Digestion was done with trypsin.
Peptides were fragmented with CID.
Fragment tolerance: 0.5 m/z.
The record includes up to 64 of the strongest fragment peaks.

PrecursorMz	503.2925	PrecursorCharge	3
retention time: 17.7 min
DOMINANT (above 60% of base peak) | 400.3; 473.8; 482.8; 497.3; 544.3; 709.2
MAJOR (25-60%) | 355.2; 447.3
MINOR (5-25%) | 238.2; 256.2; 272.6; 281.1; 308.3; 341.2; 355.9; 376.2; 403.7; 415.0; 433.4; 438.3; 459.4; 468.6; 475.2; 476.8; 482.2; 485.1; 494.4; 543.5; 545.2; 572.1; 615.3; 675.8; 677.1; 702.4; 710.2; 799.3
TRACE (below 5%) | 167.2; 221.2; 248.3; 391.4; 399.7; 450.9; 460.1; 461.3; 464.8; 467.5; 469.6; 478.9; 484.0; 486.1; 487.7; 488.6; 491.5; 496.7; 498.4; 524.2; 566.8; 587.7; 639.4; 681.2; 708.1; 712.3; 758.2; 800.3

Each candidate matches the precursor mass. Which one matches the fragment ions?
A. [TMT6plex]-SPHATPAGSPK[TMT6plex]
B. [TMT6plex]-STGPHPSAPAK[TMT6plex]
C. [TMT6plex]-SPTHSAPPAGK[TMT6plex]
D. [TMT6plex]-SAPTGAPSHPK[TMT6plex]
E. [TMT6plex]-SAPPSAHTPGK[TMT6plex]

B, which is [TMT6plex]-STGPHPSAPAK[TMT6plex]. Count of matched b and y ions: 6 for A, 17 for B, 4 for C, 6 for D and 4 for E.

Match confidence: very high
Assignments: {"238.2": "b3++", "308.3": "y4++", "355.2": "b5++", "376.2": "y1+", "400.3": "y6++", "403.7": "b6++", "438.3": "b7-H2O++", "447.3": "y2+ or b7++", "468.6": "y7++", "473.8": "b8-H2O++", "475.2": "b3+", "482.8": "b8++", "497.3": "precursor-H2O+++", "544.3": "y3+", "545.2": "y3+ iso1", "566.8": "b10++", "615.3": "y4+", "702.4": "y5+", "709.2": "b5+", "710.2": "b5+ iso1", "799.3": "y6+", "800.3": "y6+ iso1"}